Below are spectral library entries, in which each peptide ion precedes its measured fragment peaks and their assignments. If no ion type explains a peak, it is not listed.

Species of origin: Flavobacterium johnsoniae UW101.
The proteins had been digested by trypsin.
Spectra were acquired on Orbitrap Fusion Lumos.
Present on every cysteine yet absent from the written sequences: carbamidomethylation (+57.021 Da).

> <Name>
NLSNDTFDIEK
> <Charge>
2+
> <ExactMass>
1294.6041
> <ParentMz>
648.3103
│ m/e │ Relative intensity % │ annotation │
│ 120.081 │ 27 │ F immonium │
│ 129.102 │ 13 │ y1-H2O │
│ 130.086 │ 4 │ y1-NH3 │
│ 147.113 │ 9 │ y1 │
│ 173.128 │ 5 │ LS-CO internal │
│ 183.113 │ 20 │ LS-H2O internal │
│ 199.071 │ 4 │ DT-H2O internal │
│ 200.139 │ 100 │ a2 │
│ 201.123 │ 6 │ LS internal │
│ 211.108 │ 7 │ b2-NH3 │
│ 217.082 │ 6 │ DT internal │
│ 228.134 │ 28 │ b2 │
│ 258.145 │ 6 │ y2-H2O │
│ 276.156 │ 7 │ y2 │
│ 297.156 │ 6 │ b3-H2O │
│ 315.167 │ 4 │ b3 │
│ 364.151 │ 5 │ DTF internal │
│ 389.240 │ 11 │ y3 │
│ 418.158 │ 4 │ SNDT internal │
│ 479.177 │ 4 │ DTFD internal │
│ 504.267 │ 15 │ y4 │
│ 651.335 │ 12 │ y5 │
│ 752.384 │ 16 │ y6 │
│ 867.410 │ 14 │ y7 │
│ 964.428 │ 5 │ y8-NH3 │
│ 981.452 │ 20 │ y8 │
│ 1050.474 │ 5 │ y9-H2O │
│ 1051.463 │ 8 │ y9-NH3 │
│ 1068.484 │ 76 │ y9 │
Chance of being right: 0.99

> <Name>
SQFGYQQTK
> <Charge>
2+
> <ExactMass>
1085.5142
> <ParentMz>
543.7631
│ m/e │ Relative intensity % │ annotation │
│ 120.080 │ 8 │ F immonium │
│ 129.102 │ 6 │ y1-H2O │
│ 130.086 │ 3 │ y1-NH3 │
│ 136.075 │ 9 │ Y immonium │
│ 147.112 │ 5 │ y1 │
│ 188.102 │ 5 │ a2 │
│ 193.097 │ 2 │ GY-CO internal │
│ 198.087 │ 4 │ b2-H2O │
│ 199.071 │ 10 │ b2-NH3 │
│ 205.097 │ 2 │ FG internal │
│ 216.097 │ 81 │ b2 │
│ 221.092 │ 2 │ GY internal │
│ 230.150 │ 2 │ y2-H2O │
│ 248.160 │ 7 │ y2 │
│ 257.124 │ 5 │ QQ internal │
│ 292.129 │ 4 │ YQ internal │
│ 349.150 │ 4 │ GYQ internal │
│ 358.172 │ 1 │ QQT internal │
│ 358.208 │ 9 │ y3-H2O │
│ 359.192 │ 8 │ y3-NH3 │
│ 363.166 │ 5 │ b3 │
│ 368.160 │ 3 │ FGY internal │
│ 376.218 │ 11 │ y3 │
│ 403.161 │ 3 │ b4-NH3 │
│ 420.187 │ 2 │ b4 │
│ 477.209 │ 2 │ GYQQ internal │
│ 486.267 │ 5 │ y4-H2O │
│ 487.250 │ 10 │ y4-NH3 │
│ 491.242 │ 5 │ y8-H2O 2+ │
│ 496.218 │ 6 │ QFGY internal │
│ 504.277 │ 11 │ y4 │
│ 667.339 │ 14 │ y5 │
│ 706.350 │ 2 │ y6-H2O │
│ 707.329 │ 4 │ y6-NH3 │
│ 724.360 │ 58 │ y6 │
│ 853.417 │ 5 │ y7-H2O │
│ 854.406 │ 8 │ y7-NH3 │
│ 871.428 │ 100 │ y7 │
│ 982.457 │ 13 │ y8-NH3 │
Chance of being right: 0.99